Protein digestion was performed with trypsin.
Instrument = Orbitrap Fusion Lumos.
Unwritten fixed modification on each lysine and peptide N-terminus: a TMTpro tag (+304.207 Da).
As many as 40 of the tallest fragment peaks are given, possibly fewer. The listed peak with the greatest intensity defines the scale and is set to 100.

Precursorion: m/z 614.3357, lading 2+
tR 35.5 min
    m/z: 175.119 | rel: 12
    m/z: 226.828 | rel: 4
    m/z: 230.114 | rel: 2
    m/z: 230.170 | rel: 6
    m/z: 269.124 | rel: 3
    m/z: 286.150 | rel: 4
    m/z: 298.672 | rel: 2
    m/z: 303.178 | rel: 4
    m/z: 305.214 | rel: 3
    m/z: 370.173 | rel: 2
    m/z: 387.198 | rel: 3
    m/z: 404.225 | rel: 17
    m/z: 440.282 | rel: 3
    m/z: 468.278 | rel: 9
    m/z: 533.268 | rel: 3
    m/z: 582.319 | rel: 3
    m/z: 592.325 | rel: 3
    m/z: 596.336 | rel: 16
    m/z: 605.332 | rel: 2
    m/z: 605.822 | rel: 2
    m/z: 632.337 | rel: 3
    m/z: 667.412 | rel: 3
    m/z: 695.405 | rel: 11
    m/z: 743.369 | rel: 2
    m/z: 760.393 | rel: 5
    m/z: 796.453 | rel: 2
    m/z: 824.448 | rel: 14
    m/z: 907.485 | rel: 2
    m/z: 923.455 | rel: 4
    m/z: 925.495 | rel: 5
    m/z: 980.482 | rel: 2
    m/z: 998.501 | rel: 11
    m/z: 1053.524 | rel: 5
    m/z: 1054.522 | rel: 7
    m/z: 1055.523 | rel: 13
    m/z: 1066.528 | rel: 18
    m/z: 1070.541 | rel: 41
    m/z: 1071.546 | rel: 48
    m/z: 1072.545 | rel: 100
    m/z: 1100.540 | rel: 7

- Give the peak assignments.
  * 175.119 = y1 +R
* 303.178 = y2 +Q
* 404.225 = y3 +T
* 533.268 = y4 +E
* 632.337 = y5 +V
* 760.393 = y6 +Q
* 468.278 = b1 +Y
* 596.336 = b2 +Q
* 695.405 = b3 +V
* 824.448 = b4 +E
* 925.495 = b5 +T
* 286.150 = y2-NH3
* 387.198 = y3-NH3
* 743.369 = y6-NH3
* 907.485 = b5-H2O
* 440.282 = a1
* 667.412 = a3
* 796.453 = a4
* 605.332 = precursor-H2O 2+
* 605.822 = precursor-NH3 2+
* 305.214 = tag ion

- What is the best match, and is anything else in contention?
  YQVETQR
How sure: near certain, 99%

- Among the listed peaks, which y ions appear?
  y1, y2, y3, y4, y5 and y6.

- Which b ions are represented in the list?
  b1, b2, b3, b4 and b5.

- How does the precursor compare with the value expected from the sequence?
  Theory gives m/z 614.3363; the error is then -0.9 ppm.

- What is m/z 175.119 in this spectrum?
  m/z 175.119: y1, the last residue (R), charge 1+.